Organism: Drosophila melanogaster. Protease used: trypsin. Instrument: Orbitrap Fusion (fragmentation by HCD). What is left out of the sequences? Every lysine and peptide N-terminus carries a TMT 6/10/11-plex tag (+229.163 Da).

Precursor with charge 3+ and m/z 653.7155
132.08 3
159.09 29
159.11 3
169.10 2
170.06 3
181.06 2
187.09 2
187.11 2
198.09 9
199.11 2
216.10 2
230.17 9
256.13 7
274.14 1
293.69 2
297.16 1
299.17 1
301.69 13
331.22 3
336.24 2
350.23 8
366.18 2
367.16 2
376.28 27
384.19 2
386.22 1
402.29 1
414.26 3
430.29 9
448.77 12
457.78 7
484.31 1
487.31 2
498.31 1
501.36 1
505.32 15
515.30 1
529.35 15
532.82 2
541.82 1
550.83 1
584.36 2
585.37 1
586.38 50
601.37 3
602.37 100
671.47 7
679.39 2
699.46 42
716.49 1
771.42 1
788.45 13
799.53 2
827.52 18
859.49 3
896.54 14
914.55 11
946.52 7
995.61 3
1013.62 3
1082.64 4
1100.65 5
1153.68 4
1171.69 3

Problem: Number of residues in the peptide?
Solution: A total of 14 residues.

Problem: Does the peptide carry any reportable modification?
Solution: Modifications to report: none.

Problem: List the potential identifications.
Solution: TVVGIQSVSAWPEK
P(correct): 0.99

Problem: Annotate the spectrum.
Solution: 159.09 [immonium W], 159.11 [int(SV-CO)], 169.10 [int(SV-H2O)], 187.11 [int(SV)], 198.09 [int(QS-H2O)], 216.10 [int(QS)], 230.17 [tag ion], 256.13 [int(SVS-H2O)], 274.14 [int(SVS)], 299.17 [int(GIQ)], 301.69 [y3++], 331.22 [b1+], 376.28 [y1+], 386.22 [y4-NH3++], 402.29 [a2+], 430.29 [b2+], 487.31 [y2-H2O+], 501.36 [a3+], 505.32 [y2+], 529.35 [b3+], 584.36 [y3-H2O+], 586.38 [b4+], 602.37 [y3+], 671.47 [a5+], 699.46 [b5+], 771.42 [y4-NH3+], 788.45 [y4+], 799.53 [a6+], 827.52 [b6+], 859.49 [y5+], 896.54 [b7-H2O+], 914.55 [b7+], 946.52 [y6+], 995.61 [b8-H2O+], 1013.62 [b8+], 1082.64 [b9-H2O+], 1100.65 [b9+], 1153.68 [b10-H2O+], 1171.69 [b10+]

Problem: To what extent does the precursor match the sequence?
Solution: We calculate m/z 653.7154, so the error is +0.2 ppm.